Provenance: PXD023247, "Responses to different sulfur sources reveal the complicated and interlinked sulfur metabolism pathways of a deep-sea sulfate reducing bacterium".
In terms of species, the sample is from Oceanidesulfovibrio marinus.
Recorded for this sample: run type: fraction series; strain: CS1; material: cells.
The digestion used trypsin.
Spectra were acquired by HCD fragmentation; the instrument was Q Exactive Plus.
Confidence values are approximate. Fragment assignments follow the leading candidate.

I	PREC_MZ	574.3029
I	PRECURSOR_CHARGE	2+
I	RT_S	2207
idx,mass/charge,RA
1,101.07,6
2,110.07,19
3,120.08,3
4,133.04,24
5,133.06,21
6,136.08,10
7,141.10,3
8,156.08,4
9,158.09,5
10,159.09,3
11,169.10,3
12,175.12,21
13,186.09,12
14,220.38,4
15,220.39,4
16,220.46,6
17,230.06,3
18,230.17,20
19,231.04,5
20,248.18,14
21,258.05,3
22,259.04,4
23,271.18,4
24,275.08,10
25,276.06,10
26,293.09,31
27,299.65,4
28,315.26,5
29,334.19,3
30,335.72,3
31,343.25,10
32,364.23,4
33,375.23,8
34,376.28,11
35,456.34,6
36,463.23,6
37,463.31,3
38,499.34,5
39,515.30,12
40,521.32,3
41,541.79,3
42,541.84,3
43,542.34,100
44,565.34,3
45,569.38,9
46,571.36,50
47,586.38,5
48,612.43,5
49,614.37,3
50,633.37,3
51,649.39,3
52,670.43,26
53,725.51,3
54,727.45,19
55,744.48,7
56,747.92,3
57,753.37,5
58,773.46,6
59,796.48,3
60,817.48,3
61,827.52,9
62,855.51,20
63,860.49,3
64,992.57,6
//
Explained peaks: {"y1+ +N": 133.06, "y2+ +C(cam)": 293.09, "b1+ +(tmt)-L": 343.25, "b2+ +L": 456.34, "b3+ +D": 571.36, "b4+ +V": 670.43, "b5+ +G": 727.45, "b6+ +Q": 855.51, "y2-H2O+": 275.08, "y2-NH3+": 276.06, "a1+": 315.26, "a6+": 827.52, "immonium Q": 101.07, "immonium C(cam)": 133.04, "tag ion": 230.17}
Top candidate: (tmt)-LLDVGQC(cam)N
Estimated confidence: very strong
PTMs: a TMT 6/10/11-plex tag on the N-terminus and carbamidomethylation on C7; Molecular formula: C45[13C]4H83N12[15N]O16S; Neutral mass: 1146.591 Da; Cleavage: one end was not made by the enzyme; Residues whose order the peaks leave open: none